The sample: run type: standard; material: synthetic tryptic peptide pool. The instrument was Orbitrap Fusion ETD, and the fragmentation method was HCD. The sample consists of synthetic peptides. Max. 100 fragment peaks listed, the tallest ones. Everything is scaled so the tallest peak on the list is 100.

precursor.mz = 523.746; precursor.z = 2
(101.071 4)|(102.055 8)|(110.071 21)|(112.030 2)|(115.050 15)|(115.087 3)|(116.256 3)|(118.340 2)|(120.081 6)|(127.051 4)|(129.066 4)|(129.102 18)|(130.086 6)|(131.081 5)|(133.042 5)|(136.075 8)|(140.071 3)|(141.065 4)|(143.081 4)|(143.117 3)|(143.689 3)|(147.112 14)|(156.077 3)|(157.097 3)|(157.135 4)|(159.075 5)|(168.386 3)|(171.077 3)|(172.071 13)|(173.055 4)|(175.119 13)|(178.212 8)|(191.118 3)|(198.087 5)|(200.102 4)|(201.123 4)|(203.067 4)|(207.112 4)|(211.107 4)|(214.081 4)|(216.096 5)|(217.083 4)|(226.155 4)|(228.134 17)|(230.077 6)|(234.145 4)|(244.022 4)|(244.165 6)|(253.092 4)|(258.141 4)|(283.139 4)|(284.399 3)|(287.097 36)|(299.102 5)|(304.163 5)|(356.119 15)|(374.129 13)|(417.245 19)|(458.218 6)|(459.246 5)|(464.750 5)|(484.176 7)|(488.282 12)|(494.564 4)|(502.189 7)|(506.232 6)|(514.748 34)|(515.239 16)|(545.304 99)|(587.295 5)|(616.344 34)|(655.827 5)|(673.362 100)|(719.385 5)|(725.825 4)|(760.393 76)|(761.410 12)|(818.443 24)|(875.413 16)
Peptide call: GGGDSGAGALER, probability 99%
Mods: none | Calculated mass: 1045.4789 Da | Explained intensity: 60% | Bonds covered: 10 of 11 | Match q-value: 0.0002 | Measured neutral mass: 1045.477 Da
Explained peaks: 673.362 y7, 545.304 y5, 760.393 y8, 287.097 b4, 616.344 y6, 417.245 y3, 875.413 y9, 356.119 b5-H2O, 115.050 b2, 374.129 b5, 172.071 b3, 175.119 y1, 488.282 y4, 102.055 immonium E, 502.189 b7, 484.176 b7-H2O, 230.077 int GGD, 304.163 y2, 216.096 int SGA, 198.087 int SGA-H2O, 129.066 int GA, 101.071 int GA-CO, 203.067 int DS, 173.055 int GD, 200.102 int AGA